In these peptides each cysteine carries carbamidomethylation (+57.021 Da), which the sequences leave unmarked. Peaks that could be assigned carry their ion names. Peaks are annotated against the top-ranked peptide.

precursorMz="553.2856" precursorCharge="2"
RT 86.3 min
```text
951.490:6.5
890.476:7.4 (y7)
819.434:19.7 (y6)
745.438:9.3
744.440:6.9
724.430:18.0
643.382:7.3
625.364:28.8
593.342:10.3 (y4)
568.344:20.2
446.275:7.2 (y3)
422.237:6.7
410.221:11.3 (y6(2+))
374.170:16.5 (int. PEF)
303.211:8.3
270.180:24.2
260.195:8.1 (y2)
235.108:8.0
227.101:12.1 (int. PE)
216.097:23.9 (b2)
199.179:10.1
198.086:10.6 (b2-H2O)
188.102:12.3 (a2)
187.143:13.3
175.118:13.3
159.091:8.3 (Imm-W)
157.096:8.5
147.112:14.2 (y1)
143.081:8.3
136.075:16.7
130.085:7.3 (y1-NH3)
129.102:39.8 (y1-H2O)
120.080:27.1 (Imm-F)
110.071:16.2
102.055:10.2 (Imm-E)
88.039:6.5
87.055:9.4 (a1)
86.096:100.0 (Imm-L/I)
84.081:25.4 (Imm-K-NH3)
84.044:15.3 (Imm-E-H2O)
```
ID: NTAPEFWLK
Confidence: secure
Modified residues: none
Monoisotopic mass: 1104.5604 Da
Share of listed intensity explained: 63%
Bonds covered: 6 of 8
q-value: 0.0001
Taxon: Mytilus edulis
Observed mass: 1104.557 Da
Stretches of unproven order: N1-T2, P4-E5
Further peaks fit a co-eluting peptide: GVLLVGPPGIGK (2+, m/z 553.85): b2 157.096, b3 270.180, y6 568.344, y7 625.364, y8 724.430

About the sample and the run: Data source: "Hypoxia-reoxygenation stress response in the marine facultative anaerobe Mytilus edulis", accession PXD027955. Taxonomy: Mytilus edulis. Sample details: material: digestive gland mitochondria; extract: phosphoprotein enrichment; treatment: hypoxia-reoxygenation (10 min anoxia, 15 min reoxygenation). The digest was prepared with trypsin. Source instrument: Q Exactive.